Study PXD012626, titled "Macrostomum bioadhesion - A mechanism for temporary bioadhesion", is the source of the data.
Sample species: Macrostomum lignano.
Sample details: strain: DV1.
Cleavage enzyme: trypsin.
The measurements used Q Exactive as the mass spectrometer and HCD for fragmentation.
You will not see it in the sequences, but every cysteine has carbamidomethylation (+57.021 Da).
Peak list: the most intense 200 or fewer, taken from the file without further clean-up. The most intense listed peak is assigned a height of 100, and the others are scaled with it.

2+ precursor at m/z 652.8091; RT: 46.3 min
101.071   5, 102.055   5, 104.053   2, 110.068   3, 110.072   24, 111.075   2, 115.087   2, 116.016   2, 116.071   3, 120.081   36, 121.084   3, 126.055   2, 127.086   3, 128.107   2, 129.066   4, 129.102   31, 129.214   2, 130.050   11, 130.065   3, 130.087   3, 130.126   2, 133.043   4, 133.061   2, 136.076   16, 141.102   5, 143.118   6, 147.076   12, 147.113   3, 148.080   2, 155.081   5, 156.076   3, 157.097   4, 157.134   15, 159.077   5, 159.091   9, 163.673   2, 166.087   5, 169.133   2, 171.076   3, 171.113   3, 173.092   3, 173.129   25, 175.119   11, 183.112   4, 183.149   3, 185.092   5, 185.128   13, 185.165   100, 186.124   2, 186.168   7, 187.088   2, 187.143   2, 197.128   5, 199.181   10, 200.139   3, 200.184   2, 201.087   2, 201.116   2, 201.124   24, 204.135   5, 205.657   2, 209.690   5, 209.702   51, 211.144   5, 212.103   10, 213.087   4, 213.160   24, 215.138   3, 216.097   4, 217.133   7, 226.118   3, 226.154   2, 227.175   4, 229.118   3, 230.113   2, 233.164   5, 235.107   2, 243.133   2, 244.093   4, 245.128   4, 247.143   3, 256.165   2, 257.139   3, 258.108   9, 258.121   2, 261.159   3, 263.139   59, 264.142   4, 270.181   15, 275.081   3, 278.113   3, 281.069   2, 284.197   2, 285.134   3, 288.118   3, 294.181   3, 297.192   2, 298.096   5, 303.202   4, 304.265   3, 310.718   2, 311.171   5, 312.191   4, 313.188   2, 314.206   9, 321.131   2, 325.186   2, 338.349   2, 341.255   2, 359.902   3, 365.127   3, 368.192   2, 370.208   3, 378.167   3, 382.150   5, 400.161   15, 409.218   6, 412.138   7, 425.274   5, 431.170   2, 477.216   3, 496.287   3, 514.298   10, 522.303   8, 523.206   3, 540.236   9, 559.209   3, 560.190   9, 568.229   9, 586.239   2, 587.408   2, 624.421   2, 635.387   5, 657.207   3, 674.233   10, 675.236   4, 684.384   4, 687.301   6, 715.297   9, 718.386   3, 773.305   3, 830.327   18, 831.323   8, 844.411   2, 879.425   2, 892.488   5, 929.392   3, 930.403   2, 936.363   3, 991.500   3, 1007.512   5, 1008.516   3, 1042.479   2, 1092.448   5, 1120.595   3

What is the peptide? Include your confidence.
LVGVNCHFDPF
Confidence: 0.98

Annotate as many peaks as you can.
H immonium (110.072), H immonium M+1 (111.075), F immonium (120.081), F immonium M+1 (121.084), C(cam) immonium (133.043), y1 (166.087), a2 (185.165), a2 M+1 (186.168), b2 (213.160), y2-H2O (245.128), internal VGV (256.165), y2 (263.139), y2 M+1 (264.142), b3 (270.181), internal VGVN (370.208), y3 (378.167), internal HFD (400.161), internal NCH (412.138), internal GVNC (431.170), internal NCHF (559.209), internal CHFD (560.190), y7 (936.363), b9 (1042.479), y9 (1092.448)

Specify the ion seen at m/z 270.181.
You are looking at b3 at m/z 270.181, which corresponds to the first 3 residues (LVG), charge 1+.

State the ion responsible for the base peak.
You are looking at a2 at m/z 185.165, which corresponds to the first 2 residues (LV), charge 1+, minus CO.

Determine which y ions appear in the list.
y1, y2, y3, y7 and y9.

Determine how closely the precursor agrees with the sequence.
Expected m/z 652.8082; deviation +1.3 ppm.